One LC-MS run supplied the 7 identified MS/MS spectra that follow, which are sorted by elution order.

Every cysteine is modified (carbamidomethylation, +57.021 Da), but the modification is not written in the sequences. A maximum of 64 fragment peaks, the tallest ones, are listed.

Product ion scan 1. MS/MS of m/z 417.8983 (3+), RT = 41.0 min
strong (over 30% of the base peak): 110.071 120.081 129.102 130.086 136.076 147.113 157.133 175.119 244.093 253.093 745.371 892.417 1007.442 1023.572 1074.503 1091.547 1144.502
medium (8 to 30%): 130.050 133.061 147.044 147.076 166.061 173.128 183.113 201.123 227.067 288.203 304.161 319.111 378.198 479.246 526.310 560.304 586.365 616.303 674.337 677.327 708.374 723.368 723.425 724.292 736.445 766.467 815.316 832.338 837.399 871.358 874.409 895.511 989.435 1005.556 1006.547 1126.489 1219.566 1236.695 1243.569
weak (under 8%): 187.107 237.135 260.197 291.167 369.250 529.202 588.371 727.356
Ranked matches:
- EVQEALGRPPR, 0.90
Intensity explained: 11%; Bonds covered: 5 of 10; Measured neutral mass: 1250.673 Da
Ion assignments: 175.119 -> y1+ | 766.467 -> y7+ | 895.511 -> y8+ | 1023.572 -> y9+ | 727.356 -> b7+ | 1005.556 -> y9-H2O+ | 1006.547 -> y9-NH3+ | 201.123 -> a2+

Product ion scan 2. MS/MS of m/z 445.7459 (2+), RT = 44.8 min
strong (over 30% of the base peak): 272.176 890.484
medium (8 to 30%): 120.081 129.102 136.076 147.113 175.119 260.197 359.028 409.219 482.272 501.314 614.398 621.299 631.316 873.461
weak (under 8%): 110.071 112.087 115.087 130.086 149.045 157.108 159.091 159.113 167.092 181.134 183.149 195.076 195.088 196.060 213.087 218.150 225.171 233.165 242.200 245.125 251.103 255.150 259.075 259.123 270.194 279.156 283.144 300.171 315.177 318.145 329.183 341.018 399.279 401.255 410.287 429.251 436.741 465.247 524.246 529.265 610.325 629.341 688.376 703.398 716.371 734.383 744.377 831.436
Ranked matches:
- RIPDFSR, 0.99
Intensity explained: 45%; Bonds covered: 6 of 6; Measured neutral mass: 889.477 Da
Ion assignments: 175.119 -> y1+ | 409.219 -> y3+ | 524.246 -> y4+ | 621.299 -> y5+ | 734.383 -> y6+ | 270.194 -> b2+ | 482.272 -> b4+ | 629.341 -> b5+ | 315.177 -> b5++ | 716.371 -> b6+ | 157.108 -> y1-H2O+ | 245.125 -> y2-NH3+ | 465.247 -> b4-NH3+ | 242.200 -> a2+ | 688.376 -> a6+ | 436.741 -> parent-H2O++ | 890.484 -> parent+ | 112.087 -> Imm-R-NH3 | 120.081 -> Imm-F

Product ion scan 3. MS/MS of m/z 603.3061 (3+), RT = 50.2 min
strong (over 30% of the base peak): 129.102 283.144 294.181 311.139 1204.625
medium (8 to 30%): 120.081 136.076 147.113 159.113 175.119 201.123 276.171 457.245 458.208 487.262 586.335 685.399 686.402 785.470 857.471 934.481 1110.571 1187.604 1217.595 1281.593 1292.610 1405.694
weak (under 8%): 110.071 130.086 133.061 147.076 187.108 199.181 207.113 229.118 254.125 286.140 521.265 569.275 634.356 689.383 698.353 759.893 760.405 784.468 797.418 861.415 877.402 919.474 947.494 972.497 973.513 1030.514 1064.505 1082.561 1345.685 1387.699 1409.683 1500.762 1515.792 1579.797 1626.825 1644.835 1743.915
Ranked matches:
- VEGLKPGEHYIFSGM(+15.99)K, 0.90
Intensity explained: 29%; Bonds covered: 7 of 15; Measured neutral mass: 1806.896 Da
Ion assignments: 147.113 -> y1+ | 698.353 -> y6+ | 861.415 -> y7+ | 1281.593 -> y11+ | 1409.683 -> y12+ | 1579.797 -> y14+ | 229.118 -> b2+ | 286.140 -> b3+ | 947.494 -> b9+ | 129.102 -> y1-H2O+ | 130.086 -> y1-NH3+ | 634.356 -> y6-CH4SO+ | 797.418 -> y7-CH4SO+ | 934.481 -> y8-CH4SO+ | 1217.595 -> y11-CH4SO+ | 1345.685 -> y12-CH4SO+ | 1515.792 -> y14-CH4SO+ | 1644.835 -> y15-CH4SO+ | 201.123 -> a2+ | 110.071 -> Imm-H | 120.081 -> Imm-F | 136.076 -> Imm-Y
Likely also present: FGSQVVVGTPGR/2 at m/z 602.33, with 175.119 -> y1+ | 487.262 -> y5+ | 586.335 -> y6+ | 685.399 -> y7+ | 784.468 -> y8+

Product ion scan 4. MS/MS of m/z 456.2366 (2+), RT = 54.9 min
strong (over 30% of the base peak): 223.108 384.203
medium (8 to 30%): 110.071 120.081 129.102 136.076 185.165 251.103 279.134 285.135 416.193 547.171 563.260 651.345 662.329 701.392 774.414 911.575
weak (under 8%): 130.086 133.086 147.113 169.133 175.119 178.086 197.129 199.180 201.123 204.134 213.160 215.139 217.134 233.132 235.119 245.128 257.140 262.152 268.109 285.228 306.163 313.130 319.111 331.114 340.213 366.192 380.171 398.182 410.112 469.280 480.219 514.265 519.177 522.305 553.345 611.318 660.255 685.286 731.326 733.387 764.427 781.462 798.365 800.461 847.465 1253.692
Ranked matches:
- M(+15.99)LEFISR, 0.90
Intensity explained: 9%; Bonds covered: 5 of 6; Measured neutral mass: 910.459 Da
Ion assignments: 175.119 -> y1+ | 262.152 -> y2+ | 522.305 -> y4+ | 651.345 -> y5+ | 764.427 -> y6+ | 245.128 -> y2-NH3+ | 197.129 -> b2-CH4SO+ | 233.132 -> a2+ | 120.081 -> Imm-F

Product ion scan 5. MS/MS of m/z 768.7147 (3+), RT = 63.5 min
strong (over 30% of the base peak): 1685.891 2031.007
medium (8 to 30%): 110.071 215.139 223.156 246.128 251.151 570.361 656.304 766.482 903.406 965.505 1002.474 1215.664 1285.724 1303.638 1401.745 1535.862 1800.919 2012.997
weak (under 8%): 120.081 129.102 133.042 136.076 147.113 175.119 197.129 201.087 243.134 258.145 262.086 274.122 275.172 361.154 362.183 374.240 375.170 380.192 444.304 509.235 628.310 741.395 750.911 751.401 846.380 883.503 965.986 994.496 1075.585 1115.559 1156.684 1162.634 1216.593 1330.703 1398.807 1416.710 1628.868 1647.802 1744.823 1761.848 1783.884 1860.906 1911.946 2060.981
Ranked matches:
- CITEDGQVADQASSVLADLRR, 0.99
Intensity explained: 46%; Bonds covered: 10 of 20; Measured neutral mass: 2303.122 Da
Ion assignments: 175.119 -> y1+ | 444.304 -> y3+ | 1330.703 -> y12+ | 1401.745 -> y13+ | 750.911 -> y14++ | 1628.868 -> y15+ | 1685.891 -> y16+ | 1800.919 -> y17+ | 2031.007 -> y19+ | 274.122 -> b2+ | 375.170 -> b3+ | 1783.884 -> y17-NH3+ | 1911.946 -> y18-H2O+ | 2012.997 -> y19-H2O+ | 133.042 -> a1+ | 246.128 -> a2+ | 197.129 -> internal-IT-H2O | 215.139 -> internal-IT
Likely also present: HLEEFLPVPVVQK/2 at m/z 767.93, with 147.113 -> y1+ | 251.151 -> b2+ | 275.172 -> y2+ | 374.240 -> y3+ | 380.192 -> b3+ | 509.235 -> b4+ | 570.361 -> y5+ | 656.304 -> b5+ | 766.482 -> y7+ | 965.505 -> b8+

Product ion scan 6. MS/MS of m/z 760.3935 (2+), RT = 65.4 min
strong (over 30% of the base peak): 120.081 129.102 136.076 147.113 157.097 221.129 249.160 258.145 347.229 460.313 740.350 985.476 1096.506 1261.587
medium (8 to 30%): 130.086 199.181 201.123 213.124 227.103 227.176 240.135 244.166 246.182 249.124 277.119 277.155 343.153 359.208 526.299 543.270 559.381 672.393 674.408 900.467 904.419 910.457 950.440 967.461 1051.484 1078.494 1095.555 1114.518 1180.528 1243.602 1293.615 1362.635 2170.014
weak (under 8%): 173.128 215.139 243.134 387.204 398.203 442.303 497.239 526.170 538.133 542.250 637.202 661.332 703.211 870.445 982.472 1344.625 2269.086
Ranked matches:
- ILLEFGDTGCGIPK, 0.90
Intensity explained: 23%; Bonds covered: 6 of 13; Measured neutral mass: 1518.772 Da
Ion assignments: 147.113 -> y1+ | 244.166 -> y2+ | 904.419 -> y9+ | 1051.484 -> y10+ | 1180.528 -> y11+ | 1293.615 -> y12+ | 227.176 -> b2+ | 129.102 -> y1-H2O+ | 130.086 -> y1-NH3+ | 199.181 -> a2+ | 120.081 -> Imm-F

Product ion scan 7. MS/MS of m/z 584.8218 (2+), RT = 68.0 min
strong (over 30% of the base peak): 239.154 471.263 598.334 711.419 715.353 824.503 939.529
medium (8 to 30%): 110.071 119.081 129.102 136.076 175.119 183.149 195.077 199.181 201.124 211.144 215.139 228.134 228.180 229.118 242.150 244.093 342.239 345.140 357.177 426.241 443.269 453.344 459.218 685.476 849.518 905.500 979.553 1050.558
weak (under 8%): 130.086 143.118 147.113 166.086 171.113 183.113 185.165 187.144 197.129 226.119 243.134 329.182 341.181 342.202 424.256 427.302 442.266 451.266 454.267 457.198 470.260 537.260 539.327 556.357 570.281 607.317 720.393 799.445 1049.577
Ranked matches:
- TQDLLFYIR, 0.99
Intensity explained: 35%; Bonds covered: 6 of 8; Measured neutral mass: 1167.629 Da
Ion assignments: 175.119 -> y1+ | 451.266 -> y3+ | 598.334 -> y4+ | 711.419 -> y5+ | 824.503 -> y6+ | 939.529 -> y7+ | 345.140 -> b3+ | 1049.577 -> y8-H2O+ | 1050.558 -> y8-NH3+ | 342.202 -> internal-DLL | 357.177 -> internal-QDL | 470.260 -> internal-QDLL | 136.076 -> Imm-Y

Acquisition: Cell-free extracts and soluble and membrane fractions from cultures grown on H2 with tetrachloroethene were analysed by discovery shotgun proteomics. These runs guided peptide selection for a targeted, heavy-peptide quantification. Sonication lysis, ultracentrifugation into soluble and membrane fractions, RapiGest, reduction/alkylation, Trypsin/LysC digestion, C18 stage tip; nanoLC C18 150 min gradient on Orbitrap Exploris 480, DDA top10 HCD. The proteins underwent trypsin digestion. Instrument used: Orbitrap Exploris 480.